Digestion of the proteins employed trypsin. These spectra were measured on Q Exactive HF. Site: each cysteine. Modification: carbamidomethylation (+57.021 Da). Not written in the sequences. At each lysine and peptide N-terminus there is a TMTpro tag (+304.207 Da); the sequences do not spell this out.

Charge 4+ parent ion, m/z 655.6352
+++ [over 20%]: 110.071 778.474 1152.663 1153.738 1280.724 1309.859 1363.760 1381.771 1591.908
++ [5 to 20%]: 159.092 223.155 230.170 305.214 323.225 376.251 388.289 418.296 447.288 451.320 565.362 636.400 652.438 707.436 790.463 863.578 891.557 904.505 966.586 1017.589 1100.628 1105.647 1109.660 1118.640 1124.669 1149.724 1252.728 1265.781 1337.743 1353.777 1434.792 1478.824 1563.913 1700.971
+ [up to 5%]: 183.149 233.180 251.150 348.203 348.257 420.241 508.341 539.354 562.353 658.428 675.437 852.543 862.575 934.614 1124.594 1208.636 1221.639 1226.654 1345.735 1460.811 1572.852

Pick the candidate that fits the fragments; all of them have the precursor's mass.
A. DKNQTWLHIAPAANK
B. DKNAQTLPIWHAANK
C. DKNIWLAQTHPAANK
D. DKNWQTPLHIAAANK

Candidate D.

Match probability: 0.99
Fragment ions:
ion	m/z
immonium H	110.071
b6	1381.771
b8	1591.908
b5	1280.724
b6-18	1363.760
b4	1152.663
y5	778.474
b3	966.586
y1	451.320
y4	707.436
intact tag	305.214
y3	636.400
y2	565.362
a8	1563.913
a5	1252.728
y8-17	1124.669
b7	1478.824
int LH-28	223.155
a6	1353.777
y6	891.557
immonium W	159.092
int LH	251.150
b1	420.241
int PLH	348.203
b2	852.543
b7-18	1460.811